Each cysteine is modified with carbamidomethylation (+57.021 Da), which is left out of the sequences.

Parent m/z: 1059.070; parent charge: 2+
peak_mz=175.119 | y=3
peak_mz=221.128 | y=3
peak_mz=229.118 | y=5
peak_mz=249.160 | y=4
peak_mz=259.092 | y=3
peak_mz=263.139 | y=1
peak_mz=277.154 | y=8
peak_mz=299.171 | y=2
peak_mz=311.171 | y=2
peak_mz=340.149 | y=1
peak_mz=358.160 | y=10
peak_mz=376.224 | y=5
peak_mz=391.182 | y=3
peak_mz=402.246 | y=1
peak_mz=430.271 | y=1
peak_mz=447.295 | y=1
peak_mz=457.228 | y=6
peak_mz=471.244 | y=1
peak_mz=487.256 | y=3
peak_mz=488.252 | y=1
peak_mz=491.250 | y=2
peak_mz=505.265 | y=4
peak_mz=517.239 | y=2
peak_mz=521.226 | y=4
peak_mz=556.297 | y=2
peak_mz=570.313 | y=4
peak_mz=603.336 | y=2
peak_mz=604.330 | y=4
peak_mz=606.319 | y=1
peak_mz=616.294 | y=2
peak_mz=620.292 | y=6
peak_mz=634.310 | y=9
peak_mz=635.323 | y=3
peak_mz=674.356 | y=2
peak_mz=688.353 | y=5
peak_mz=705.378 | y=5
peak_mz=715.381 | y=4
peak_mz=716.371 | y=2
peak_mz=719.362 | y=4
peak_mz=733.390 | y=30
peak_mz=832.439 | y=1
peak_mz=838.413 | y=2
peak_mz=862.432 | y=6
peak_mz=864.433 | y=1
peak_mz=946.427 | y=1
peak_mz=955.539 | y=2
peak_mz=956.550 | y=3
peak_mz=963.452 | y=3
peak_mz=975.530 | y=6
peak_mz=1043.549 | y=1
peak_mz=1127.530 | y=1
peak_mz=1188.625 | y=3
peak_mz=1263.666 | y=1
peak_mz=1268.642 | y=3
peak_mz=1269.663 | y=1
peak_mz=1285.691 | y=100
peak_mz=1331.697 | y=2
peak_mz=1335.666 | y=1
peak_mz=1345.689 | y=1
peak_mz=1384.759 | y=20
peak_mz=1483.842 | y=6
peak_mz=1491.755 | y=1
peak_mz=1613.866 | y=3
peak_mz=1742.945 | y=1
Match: LYVEEVVPNVIEPSFGLGR (0.99)
PTMs: none
Elemental formula: C98H153N23O29
Calculated mass: 2116.1205 Da
Explained intensity: 78%
Backbone bonds with an ion: 13 of 18
Organism: Homo sapiens
Measured neutral mass: 2116.125 Da
Annotated peaks: 1285.691 y12 | 733.390 b6 | 1384.759 b12 | 358.160 int VEE | 634.310 b5 | 277.154 b2 | 1483.842 y14 | 457.228 int VEEV | 975.530 y9 | 862.432 y8 | 376.224 b3 | 705.378 a6 | 229.118 int VE | 521.226 int YVEE | 505.265 b4 | 249.160 a2 | 715.381 y7-H2O | 175.119 y1 | 1188.625 y11 | 259.092 int EE | 487.256 b4-H2O | 1268.642 y12-NH3 | 311.171 int VPN | 616.294 b5-H2O | 716.371 y7-NH3 | 402.246 y4 | 263.139 int YV | 1043.549 b9 | 340.149 int VEE-H2O | 832.439 b7

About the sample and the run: Sample origin: Homo sapiens. The sample: run type: fraction series; strain: Hep3B; material: cells; health: hepatocellular carcinoma; method: Q Exactive, data-dependent LC-MS/MS; fraction: fraction 11. Frag. method: HCD.